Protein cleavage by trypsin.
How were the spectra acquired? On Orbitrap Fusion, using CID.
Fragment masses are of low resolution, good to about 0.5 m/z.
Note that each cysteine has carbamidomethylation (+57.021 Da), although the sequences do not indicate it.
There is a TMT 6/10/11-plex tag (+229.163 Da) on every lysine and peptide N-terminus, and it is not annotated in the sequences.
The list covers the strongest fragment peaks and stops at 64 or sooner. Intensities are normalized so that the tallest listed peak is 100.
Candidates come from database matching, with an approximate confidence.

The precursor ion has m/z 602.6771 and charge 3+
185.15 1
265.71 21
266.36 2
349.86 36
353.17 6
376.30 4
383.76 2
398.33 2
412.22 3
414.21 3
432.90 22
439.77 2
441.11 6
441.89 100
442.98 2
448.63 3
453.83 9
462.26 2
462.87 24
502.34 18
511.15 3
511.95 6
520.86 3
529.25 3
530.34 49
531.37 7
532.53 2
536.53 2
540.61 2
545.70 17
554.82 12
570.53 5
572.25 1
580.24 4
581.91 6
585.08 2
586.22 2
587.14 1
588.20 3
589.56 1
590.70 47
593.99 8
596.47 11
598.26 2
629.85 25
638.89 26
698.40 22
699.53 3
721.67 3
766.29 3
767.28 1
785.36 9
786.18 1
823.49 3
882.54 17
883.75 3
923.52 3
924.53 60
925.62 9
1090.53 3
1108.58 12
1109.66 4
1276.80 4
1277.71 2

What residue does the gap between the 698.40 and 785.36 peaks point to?
The residue matching the gap of 86.96 is serine (S), residue mass 87.03.

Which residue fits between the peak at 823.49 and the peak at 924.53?
Gap of 101.04 observed, consistent with residue mass 101.05 for threonine (T).

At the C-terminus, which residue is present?
K (lysine).

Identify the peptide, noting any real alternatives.
PSPSPAGTPSPAPGK - very high, 99%

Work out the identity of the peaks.
mz,ion
265.71,y(3)^2+
349.86,y(5)^2+
376.30,y(1)
412.22,b(7)^2+
414.21,b(2)
432.90,y(7)-H2O^2+
441.89,y(7)^2+
453.83,b(8)-H2O^2+
462.87,b(8)^2+
502.34,b(9)-H2O^2+
520.86,y(9)^2+
530.34,y(3)
531.37,y(3) isotope
545.70,b(10)-H2O^2+
554.82,b(10)^2+
580.24,b(4)-H2O
629.85,b(12)-H2O^2+
638.89,b(12)^2+
698.40,y(5)
699.53,y(5) isotope
766.29,b(6)
767.28,b(6) isotope
785.36,y(6)
786.18,y(6) isotope
823.49,b(7)
882.54,y(7)
924.53,b(8)
925.62,b(8) isotope
1090.53,b(10)-H2O
1108.58,b(10)
1109.66,b(10) isotope
1276.80,b(12)

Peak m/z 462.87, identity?
The ion b(8)^2+ gives the peak at m/z 462.87; it corresponds to the first 8 residues (PSPSPAGT), charge 2+.